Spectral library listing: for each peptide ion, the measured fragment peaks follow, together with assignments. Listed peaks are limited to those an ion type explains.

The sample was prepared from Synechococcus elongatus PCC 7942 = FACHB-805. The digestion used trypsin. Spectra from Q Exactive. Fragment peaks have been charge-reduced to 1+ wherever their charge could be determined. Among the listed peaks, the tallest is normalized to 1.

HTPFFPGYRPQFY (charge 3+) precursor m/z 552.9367
110.072/0.226 = immonium H
120.081/1.000 = immonium F
127.087/0.023 = PG-CO internal
136.076/0.299 = immonium Y
155.081/0.045 = PG internal
182.081/0.159 = y(1)
211.120/0.060 = a(2)
217.134/0.046 = PF-CO internal
221.104/0.017 = b(2)-H2O
226.119/0.053 = PQ internal
239.114/0.447 = b(2)
245.128/0.071 = PF internal
329.148/0.045 = y(2)
346.177/0.029 = TPF internal
392.199/0.019 = PFF internal
465.225/0.070 = b(4)-H2O
474.247/0.033 = PGYR internal
483.244/0.183 = b(4)
602.309/0.027 = a(5)
612.293/0.092 = b(5)-H2O
630.301/0.043 = b(5)
699.358/0.075 = PGYRPQ internal
710.369/0.022 = y(5)
873.429/0.049 = y(6)
930.447/0.179 = y(7)
1027.502/0.211 = y(8)
ID confidence: 0.99

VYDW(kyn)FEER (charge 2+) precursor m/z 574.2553
112.087/0.020 = immonium R-NH3
120.081/0.093 = immonium F
136.076/1.000 = immonium Y
158.092/0.063 = y(1)-NH3
175.119/0.263 = y(1)
235.144/0.453 = a(2)
263.139/0.058 = b(2)
279.096/0.045 = YD internal
304.162/0.139 = y(2)
433.204/0.042 = y(3)
580.272/0.117 = y(4)
753.323/0.056 = y(5)-NH3
770.347/0.204 = y(5)
885.370/0.421 = y(6)
1048.438/0.134 = y(7)
ID confidence: 0.90

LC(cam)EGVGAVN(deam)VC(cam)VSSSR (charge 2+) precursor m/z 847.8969
133.043/0.144 = immonium C(cam)
158.092/0.028 = y(1)-NH3
175.119/0.174 = y(1)
187.071/0.032 = EG internal
214.119/0.025 = GVG internal
228.135/0.027 = VGA internal
246.127/0.134 = a(2)
260.107/0.034 = VC(cam) internal
262.086/0.038 = C(cam)E-CO internal
262.151/0.031 = y(2)
274.122/0.415 = b(2)
286.140/0.049 = EGV internal
290.081/0.151 = C(cam)E internal
347.102/0.311 = C(cam)EG internal
349.183/0.052 = y(3)
403.163/0.094 = b(3)
436.215/0.208 = y(4)
446.170/0.131 = C(cam)EGV internal
460.186/0.178 = b(4)
531.262/0.161 = a(5)
535.283/0.055 = y(5)
559.256/0.033 = b(5)
687.314/0.033 = b(7)
695.315/0.276 = y(6)
794.382/0.568 = y(7)
909.409/0.762 = y(8)
1008.477/0.396 = y(9)
1079.514/0.148 = y(10)
1136.537/1.000 = y(11)
1235.601/0.136 = y(12)
1292.635/0.107 = y(13)
1403.653/0.057 = y(14)-H2O
1421.662/0.099 = y(14)
ID confidence: 0.99

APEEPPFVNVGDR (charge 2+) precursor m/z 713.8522
141.102/0.227 = a(2)
169.097/0.311 = b(2)
175.119/0.165 = y(1)
199.108/0.157 = PE-CO internal
227.102/0.209 = PE internal
280.131/0.118 = b(3)-H2O
298.140/0.255 = b(3)
356.145/0.268 = PEE internal
427.182/0.247 = b(4)
446.237/0.063 = y(4)
560.278/0.076 = y(5)
659.346/0.094 = y(6)
903.472/0.199 = y(8)
1000.521/1.000 = y(9)
ID confidence: 0.99